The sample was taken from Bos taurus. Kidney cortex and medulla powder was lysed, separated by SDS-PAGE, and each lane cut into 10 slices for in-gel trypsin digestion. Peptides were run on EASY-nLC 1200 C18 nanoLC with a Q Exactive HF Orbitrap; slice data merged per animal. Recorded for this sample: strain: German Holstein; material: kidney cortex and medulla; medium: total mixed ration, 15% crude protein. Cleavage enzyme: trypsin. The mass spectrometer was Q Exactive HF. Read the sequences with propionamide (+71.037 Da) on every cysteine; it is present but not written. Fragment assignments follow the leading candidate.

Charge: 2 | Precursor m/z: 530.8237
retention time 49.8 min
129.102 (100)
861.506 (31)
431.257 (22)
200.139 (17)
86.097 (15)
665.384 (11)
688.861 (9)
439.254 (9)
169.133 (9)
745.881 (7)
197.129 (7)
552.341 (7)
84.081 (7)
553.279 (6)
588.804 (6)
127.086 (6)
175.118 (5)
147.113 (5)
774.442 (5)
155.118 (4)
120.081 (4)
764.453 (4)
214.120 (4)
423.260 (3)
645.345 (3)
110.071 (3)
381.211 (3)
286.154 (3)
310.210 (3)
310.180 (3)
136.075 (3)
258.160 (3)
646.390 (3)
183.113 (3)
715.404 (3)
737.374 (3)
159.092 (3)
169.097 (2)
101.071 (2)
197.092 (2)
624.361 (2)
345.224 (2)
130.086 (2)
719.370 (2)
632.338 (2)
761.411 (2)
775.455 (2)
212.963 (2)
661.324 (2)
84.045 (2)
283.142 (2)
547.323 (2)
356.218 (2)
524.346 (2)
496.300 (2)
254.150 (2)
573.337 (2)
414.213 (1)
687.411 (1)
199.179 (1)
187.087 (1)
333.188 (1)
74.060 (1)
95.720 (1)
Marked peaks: y1+ = 147.11 | y3+ = 423.26 | y5+ = 665.38 | y6+ = 764.45 | y7+ = 861.51 | y7++ = 431.26 | b2+ = 200.14 | y1-H2O+ = 129.10 | y1-NH3+ = 130.09 | b2-NH3+ = 183.11 | PVI internal = 310.21 | IEL internal = 356.22 | PVIE internal = 439.25 | PVIEL internal = 552.34 | PVIELY internal = 715.40 | imm E-H2O = 84.05 | imm K-NH3 = 84.08 | imm L/I = 86.10 | imm Y = 136.08
Suggested sequence: AKPVIELYK, near certain, 99%
Mods: none
Molecular formula: C51H85N11O13
Calculated monoisotopic mass: 1059.6328 Da
Backbone bonds with an ion: 5 of 8
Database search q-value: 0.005
Protein match: Adenylate kinase 4, mitochondrial (AK4, Q0VCP1)
Observed mass: 1059.633 Da